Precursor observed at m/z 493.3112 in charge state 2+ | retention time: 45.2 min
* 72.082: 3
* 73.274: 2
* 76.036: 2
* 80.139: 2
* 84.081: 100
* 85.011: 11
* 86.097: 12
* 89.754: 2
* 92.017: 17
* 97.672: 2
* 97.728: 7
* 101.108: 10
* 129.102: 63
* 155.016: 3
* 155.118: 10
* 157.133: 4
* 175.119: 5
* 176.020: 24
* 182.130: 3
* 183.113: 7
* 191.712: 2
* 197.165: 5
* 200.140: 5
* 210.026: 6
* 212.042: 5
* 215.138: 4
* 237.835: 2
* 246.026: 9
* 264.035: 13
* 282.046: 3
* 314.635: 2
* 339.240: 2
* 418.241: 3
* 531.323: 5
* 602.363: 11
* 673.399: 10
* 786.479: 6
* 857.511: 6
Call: KALAALTAAR
Match confidence: secure, 99%
Modifications: none
Calculated mass: 984.6080 Da
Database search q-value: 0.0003
Taxon: Chlamydomonas reinhardtii
Residues whose order the peaks leave open: T7-A9
Marked peaks: K-NH3 immonium at 84.081; L/I immonium at 86.097; a1 at 101.108; y1 at 175.119; b2-H2O at 182.130; b2-NH3 at 183.113; b2 at 200.140; y4 at 418.241; y5 at 531.323; y6 at 602.363; y7 at 673.399; y8 at 786.479; y9 at 857.511

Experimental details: The sample derives from Chlamydomonas reinhardtii. The study characterises the mitochondrial ribosome of the green alga Chlamydomonas reinhardtii by biochemistry, cryo-EM, cryo-ET and amiRNA knockdowns. Mitoribosomes were isolated from purified mitochondria by sucrose density gradients, and gradient fractions were analysed by nanoLC-MS/MS to identify their protein composition. Only one run is deposited here. Cleaved with trypsin. Source instrument: Q Exactive.